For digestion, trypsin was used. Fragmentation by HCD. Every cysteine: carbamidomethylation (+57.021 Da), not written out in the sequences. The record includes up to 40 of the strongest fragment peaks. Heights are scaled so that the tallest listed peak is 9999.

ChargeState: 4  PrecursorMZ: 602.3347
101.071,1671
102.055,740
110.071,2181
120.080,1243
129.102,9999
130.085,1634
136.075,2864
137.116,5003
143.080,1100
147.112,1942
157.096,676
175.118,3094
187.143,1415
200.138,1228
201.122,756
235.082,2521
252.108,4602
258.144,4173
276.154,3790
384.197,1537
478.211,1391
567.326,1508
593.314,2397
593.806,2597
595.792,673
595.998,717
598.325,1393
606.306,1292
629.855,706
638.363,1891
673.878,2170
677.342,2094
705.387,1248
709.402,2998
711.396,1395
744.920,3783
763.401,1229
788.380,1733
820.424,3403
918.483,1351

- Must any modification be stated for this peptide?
  Negative.

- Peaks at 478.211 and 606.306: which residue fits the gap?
  The spacing comes out at 128.095. That corresponds to lysine (K), residue mass 128.095.

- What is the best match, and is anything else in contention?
  1) NHKLRVDKAAAAAAALQAKSDEK (0.99)

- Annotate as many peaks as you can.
  147.112 y(1); 276.154 y(2); 478.211 y(4); 606.306 y(5); 677.342 y(6); 918.483 y(8); 252.108 b(2); 567.326 b(10)++; 638.363 b(12)++; 673.878 b(13)++; 709.402 b(14)++; 744.920 b(15)++; 129.102 y(1)-H2O; 130.085 y(1)-NH3; 258.144 y(2)-H2O; 788.380 y(7)-NH3; 235.082 b(2)-NH3; 629.855 b(12)-NH3++; 143.080 int. AA; 200.138 int. KA; 101.071 immonium Q; 102.055 immonium E; 110.071 immonium H

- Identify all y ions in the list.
  y1, y2, y4, y5, y6 and y8.

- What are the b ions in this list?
  b2, b10, b12, b13, b14 and b15.

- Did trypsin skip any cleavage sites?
  Yes, 4; the enzyme did not cut after K3, R5, K8 and K19.